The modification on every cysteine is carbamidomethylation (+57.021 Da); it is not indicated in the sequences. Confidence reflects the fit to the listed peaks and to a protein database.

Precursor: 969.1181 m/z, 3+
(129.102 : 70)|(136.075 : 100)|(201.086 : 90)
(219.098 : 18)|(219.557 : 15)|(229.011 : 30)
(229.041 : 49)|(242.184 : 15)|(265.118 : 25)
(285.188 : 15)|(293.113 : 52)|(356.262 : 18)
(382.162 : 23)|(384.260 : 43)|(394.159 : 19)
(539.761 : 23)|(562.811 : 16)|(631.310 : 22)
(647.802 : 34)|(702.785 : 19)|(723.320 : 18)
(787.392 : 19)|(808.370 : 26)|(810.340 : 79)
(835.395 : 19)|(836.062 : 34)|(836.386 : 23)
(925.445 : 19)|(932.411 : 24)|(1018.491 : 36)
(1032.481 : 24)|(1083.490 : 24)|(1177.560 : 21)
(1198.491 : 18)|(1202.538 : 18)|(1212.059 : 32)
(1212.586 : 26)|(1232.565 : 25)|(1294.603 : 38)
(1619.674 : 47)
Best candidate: KLEEMGFKDTDPDSKPFSLQETYEA [0.90]
Precursor error: -1.7 ppm
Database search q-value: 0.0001
Observed mass: 2904.332 Da
Stretches of unproven order: K1-L2, E3-M5, G6-F7, K8-D9, T10-D11, P12-E21, E24-A25
Ions assigned:
mz,ion
219.098,y2
382.162,y3
242.184,b2
631.310,b5
835.395,b7
539.761,b9++
1294.603,b11
647.802,b11++
1212.059,b21++
201.086,y2-H2O
394.159,int(ETY)
136.075,Imm-Y

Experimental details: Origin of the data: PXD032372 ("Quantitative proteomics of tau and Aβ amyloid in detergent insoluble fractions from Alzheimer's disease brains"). The sample material stems from Homo sapiens. Sample details: material: frontal cortex; clinical group: Alzheimer's disease. The enzyme used for digestion was Lys-N. Fragment spectra were generated by HCD and measured on Orbitrap Eclipse.